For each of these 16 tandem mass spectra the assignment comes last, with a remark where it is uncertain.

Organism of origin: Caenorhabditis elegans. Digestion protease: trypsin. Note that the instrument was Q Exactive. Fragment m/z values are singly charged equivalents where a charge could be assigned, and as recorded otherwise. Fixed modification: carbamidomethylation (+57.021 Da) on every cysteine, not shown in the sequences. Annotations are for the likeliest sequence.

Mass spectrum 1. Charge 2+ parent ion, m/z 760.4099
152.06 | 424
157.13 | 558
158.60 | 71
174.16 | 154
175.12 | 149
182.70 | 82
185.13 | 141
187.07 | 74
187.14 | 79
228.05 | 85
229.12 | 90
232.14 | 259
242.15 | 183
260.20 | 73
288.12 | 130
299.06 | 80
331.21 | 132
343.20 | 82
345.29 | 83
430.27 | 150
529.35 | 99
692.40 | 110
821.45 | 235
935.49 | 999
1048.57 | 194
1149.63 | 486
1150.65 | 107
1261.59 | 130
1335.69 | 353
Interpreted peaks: 175.12 [y1 +R] | 232.14 [y2 +G] | 331.21 [y3 +V] | 430.27 [y4 +V] | 529.35 [y5 +V] | 692.40 [y6 +Y] | 821.45 [y7 +E] | 935.49 [y8 +N] | 1048.57 [y9 +L] | 1149.63 [y10 +T] | 1335.69 [y12 +GE] | 185.13 [b2 +AL] | 242.15 [b3 +G] | 157.13 [a2] | 187.07 [int. GE] | 288.12 [int. GET]
Proposed sequence: ALGETLNEYVVVGR [secure]

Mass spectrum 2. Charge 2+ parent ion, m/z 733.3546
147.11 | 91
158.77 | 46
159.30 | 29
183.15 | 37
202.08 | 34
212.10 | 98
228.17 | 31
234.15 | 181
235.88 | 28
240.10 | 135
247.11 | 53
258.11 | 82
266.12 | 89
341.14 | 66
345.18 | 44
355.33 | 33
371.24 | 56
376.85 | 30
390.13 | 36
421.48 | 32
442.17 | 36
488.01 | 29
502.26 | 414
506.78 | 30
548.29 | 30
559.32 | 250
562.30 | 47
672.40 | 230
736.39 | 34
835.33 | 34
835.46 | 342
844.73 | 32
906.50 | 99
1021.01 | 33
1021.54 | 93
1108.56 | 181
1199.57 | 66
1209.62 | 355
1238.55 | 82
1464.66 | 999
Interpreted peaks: 147.11 [y1 +K] | 234.15 [y2 +S] | 1238.55 [y10] | 228.17 [b2 +KV] | 345.18 [y3-H2O]
Proposed sequence: KVCEDLNMLESK [probable]

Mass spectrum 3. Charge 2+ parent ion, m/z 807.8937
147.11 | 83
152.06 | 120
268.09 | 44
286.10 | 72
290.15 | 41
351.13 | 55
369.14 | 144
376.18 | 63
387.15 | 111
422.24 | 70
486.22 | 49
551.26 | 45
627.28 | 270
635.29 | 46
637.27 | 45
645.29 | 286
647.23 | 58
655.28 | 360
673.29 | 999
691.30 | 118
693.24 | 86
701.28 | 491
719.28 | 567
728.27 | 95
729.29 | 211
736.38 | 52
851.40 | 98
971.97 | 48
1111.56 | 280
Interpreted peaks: 147.11 [y1 +K] | 422.24 [y3 +FQ] | 736.38 [y5 +QW] | 851.40 [y6 +D] | 1111.56 [y8 +FL] | 286.10 [b3-H2O] | 387.15 [b4-H2O] | 486.22 [b5-H2O]
Proposed sequence: DSTTVFLDQWFQK [probable]

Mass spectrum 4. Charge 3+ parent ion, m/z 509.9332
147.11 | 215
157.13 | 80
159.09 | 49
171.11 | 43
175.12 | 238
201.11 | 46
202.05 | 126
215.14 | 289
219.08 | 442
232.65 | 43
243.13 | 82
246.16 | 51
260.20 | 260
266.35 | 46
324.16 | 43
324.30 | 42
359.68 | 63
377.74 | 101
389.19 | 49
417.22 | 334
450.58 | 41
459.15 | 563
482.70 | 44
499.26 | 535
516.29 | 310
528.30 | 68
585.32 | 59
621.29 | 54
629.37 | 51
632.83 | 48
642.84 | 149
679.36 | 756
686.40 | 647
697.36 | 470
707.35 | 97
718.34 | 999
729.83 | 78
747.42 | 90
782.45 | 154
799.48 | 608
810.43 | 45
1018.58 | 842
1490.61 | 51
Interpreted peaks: 147.11 [y1 +K] | 260.20 [y2 +I] | 621.29 [y5 +MDD] | 718.34 [y6 +P] | 359.68 [y6(2+)] | 171.11 [b2 +VA] | 499.26 [b5 +RGD] | 697.36 [b7 +PT] | 459.15 [int. PMDD]
Proposed sequence: VARGDPTIPMDDIK [secure]

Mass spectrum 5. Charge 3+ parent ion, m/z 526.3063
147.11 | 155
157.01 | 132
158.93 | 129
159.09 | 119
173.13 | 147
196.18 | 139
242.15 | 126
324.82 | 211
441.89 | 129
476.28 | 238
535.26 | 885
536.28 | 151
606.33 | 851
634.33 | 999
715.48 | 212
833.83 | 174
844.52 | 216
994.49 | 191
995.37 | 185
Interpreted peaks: 147.11 [y1 +K] | 715.48 [y6] | 844.52 [y7 +E] | 535.26 [b4] | 634.33 [b5 +V] | 242.15 [int. LQ]
Proposed sequence: RYSQVVETILQIK [probable]

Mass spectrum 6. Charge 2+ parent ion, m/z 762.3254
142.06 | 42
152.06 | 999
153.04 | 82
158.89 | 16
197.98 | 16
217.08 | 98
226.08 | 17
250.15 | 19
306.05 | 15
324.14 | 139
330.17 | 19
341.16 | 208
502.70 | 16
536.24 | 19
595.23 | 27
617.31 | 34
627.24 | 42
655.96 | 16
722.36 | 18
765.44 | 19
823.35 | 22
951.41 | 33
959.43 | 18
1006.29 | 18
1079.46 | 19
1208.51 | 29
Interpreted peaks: 595.23 [y4] | 823.35 [y6 +ID] | 951.41 [y7 +Q] | 1079.46 [y8 +Q] | 1208.51 [y9 +E] | 217.08 [b2 +SE]
Proposed sequence: SEVEQQIDECMR [probable]

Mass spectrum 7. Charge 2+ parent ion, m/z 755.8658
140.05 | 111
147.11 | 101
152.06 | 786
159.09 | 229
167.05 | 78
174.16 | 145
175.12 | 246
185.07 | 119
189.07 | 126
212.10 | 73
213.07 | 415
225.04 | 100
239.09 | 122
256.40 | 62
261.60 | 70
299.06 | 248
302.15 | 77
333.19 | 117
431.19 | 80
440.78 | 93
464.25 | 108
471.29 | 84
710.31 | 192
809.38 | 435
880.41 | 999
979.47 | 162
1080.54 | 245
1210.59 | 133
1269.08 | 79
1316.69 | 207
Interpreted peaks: 175.12 [y1 +R] | 710.31 [y6] | 809.38 [y7 +V] | 880.41 [y8 +A] | 979.47 [y9 +V] | 1080.54 [y10 +T] | 189.07 [b2 +MG] | 302.15 [b3 +I] | 431.19 [b4 +E]
Proposed sequence: MGIETVAVFSDADR [secure]

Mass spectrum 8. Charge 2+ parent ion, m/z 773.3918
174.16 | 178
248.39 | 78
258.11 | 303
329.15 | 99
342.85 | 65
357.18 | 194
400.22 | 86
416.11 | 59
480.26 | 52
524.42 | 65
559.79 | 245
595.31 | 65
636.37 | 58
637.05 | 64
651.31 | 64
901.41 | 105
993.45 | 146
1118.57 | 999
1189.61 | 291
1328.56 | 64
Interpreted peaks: 1118.57 [y11] | 559.79 [y11(2+)] | 1189.61 [y12 +A] | 595.31 [y12(2+)] | 258.11 [b3 +GAE] | 357.18 [b4 +V]
Proposed sequence: GAEVAPAQMSAAMLAK [uncertain]

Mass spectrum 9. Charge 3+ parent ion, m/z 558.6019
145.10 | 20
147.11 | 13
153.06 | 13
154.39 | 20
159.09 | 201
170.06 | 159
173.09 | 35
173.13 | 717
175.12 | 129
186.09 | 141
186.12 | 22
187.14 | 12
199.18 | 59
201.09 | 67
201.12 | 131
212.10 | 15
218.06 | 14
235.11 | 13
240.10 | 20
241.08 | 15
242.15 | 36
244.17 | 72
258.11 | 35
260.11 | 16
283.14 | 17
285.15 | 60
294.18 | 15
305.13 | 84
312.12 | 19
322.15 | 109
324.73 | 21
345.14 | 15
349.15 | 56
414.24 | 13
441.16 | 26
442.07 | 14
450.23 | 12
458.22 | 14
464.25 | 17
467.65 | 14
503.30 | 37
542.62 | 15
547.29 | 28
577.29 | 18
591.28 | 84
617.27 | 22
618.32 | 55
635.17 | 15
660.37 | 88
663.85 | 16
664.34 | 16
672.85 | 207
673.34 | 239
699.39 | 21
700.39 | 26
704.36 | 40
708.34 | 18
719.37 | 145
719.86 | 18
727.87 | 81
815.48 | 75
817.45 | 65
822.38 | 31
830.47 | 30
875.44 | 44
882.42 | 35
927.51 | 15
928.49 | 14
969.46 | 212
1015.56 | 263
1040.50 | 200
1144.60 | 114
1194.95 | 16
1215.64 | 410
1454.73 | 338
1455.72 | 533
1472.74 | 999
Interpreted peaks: 147.11 [y1 +K] | 503.30 [y4 +AER] | 618.32 [y5 +D] | 719.37 [y6 +T] | 882.42 [y7 +Y] | 969.46 [y8 +S] | 1040.50 [y9 +A] | 617.27 [b5-NH3] | 322.15 [a2] | 159.09 [immonium W]
Proposed sequence: WYANVASYTDAERK [probable]

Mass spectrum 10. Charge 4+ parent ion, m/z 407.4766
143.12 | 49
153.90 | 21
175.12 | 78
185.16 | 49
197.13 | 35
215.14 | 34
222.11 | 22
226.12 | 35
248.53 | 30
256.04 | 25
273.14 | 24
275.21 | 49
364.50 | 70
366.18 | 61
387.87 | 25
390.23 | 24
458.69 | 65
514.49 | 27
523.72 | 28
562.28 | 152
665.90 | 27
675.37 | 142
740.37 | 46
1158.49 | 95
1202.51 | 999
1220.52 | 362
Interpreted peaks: 275.21 [y2 +KK] | 390.23 [y3 +D] | 562.28 [y5 +GD] | 675.37 [y6 +L] | 366.18 [b3 +VEH] | 740.37 [b7]
Proposed sequence: VEHVAFGLVLGDDKK [probable]

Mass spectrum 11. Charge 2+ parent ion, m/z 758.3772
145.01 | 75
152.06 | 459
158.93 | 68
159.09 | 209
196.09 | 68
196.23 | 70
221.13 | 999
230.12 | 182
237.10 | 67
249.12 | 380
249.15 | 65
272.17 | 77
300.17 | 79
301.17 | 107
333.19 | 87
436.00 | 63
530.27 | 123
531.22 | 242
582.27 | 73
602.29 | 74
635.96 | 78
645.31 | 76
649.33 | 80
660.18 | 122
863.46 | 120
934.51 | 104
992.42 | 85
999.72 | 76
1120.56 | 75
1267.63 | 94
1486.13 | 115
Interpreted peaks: 649.33 [y5] | 863.46 [y7 +TL] | 934.51 [y8 +A] | 1120.56 [y10 +DA] | 1267.63 [y11 +F] | 249.12 [b2 +TF] | 221.13 [a2] | 272.17 [int. LW-CO] | 300.17 [int. LW] | 159.09 [immonium W]
Proposed sequence: TFFDAATLWNTTK [probable]

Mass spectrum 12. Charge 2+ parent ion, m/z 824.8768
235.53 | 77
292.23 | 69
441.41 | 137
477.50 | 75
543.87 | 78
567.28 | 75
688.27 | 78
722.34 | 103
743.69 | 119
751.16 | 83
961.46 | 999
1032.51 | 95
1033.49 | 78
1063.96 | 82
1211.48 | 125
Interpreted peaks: 722.34 [y7] | 961.46 [y10 +PAA] | 1032.51 [y11 +A] | 688.27 [b7]
Proposed sequence: GATEEEAPAAPETPAAH [uncertain]

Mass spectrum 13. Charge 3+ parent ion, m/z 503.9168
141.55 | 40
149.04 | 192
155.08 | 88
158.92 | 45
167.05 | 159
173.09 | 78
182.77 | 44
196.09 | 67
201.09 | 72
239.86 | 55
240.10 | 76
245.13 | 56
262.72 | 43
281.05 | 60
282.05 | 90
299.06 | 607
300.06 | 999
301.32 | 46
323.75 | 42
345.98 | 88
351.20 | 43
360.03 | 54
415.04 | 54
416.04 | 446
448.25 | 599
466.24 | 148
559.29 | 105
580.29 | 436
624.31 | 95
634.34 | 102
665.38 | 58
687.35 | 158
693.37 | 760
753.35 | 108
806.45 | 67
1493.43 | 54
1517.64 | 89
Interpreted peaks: 466.24 [y4] | 624.31 [y6 +SA] | 753.35 [y7 +E] | 201.09 [b2 +AE] | 173.09 [a2]
Proposed sequence: AEVVNLMESAGFSR [probable]

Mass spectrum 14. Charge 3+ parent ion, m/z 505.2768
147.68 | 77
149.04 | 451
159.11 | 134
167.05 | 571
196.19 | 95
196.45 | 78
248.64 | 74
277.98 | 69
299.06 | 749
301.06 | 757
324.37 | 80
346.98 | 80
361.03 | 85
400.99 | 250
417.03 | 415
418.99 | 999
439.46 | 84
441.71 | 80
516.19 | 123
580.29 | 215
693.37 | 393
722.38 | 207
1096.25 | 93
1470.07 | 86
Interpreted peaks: 722.38 [y6] | 580.29 [b4] | 693.37 [b5 +L]
Proposed sequence: RFEFLVGETFLR [probable]

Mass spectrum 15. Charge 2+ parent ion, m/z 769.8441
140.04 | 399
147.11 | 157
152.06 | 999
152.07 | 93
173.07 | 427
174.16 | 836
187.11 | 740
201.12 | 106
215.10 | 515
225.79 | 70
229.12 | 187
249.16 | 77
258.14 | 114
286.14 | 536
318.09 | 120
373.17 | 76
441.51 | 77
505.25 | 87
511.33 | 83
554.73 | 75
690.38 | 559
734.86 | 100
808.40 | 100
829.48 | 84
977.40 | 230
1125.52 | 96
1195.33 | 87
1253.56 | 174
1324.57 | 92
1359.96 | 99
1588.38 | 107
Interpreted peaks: 147.11 [y1 +K] | 977.40 [y8] | 1253.56 [y10 +YL] | 1324.57 [y11 +A] | 215.10 [b2 +DV] | 286.14 [b3 +A] | 201.12 [y2-NH3] | 187.11 [a2] | 258.14 [a3]
Proposed sequence: DVAYLYCYDTGAK [probable]

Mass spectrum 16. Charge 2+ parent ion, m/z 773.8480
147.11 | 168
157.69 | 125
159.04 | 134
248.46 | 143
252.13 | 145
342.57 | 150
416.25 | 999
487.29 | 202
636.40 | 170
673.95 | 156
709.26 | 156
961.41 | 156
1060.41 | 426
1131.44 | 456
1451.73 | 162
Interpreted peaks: 147.11 [y1 +K] | 1131.44 [y9] | 416.25 [b4]
Proposed sequence: SKSIGCIYESCDK [uncertain]